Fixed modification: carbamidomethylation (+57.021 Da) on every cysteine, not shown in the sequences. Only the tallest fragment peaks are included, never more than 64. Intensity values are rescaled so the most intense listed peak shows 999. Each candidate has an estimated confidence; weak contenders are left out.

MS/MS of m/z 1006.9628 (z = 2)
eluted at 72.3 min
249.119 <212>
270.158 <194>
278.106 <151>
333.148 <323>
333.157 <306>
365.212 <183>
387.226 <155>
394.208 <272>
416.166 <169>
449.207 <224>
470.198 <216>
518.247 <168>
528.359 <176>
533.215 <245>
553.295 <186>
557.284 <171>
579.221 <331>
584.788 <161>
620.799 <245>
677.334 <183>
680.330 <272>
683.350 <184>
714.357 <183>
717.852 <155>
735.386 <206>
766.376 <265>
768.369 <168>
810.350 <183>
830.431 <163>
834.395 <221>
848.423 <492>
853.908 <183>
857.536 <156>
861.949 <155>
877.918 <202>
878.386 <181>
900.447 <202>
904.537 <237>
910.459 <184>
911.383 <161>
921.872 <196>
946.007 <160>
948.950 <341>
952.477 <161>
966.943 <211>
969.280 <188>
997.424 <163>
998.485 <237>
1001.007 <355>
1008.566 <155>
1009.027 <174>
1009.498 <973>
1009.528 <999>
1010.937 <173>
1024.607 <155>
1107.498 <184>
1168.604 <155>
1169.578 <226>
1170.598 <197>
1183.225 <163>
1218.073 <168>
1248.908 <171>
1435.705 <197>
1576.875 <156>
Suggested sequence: YPGCTPTIVVDAMCCLR
How sure: low
Observed mass: 2011.911 Da
Peak annotations:
b5	579.221
y6	810.350
y13++	768.369
y12++	717.852

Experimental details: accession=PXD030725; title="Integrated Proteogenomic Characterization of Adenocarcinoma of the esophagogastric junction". Organism: Homo sapiens. Experimental condition: material: esophagogastric junction tissue. The proteins were cleaved with trypsin. Spectra were acquired on autoflex.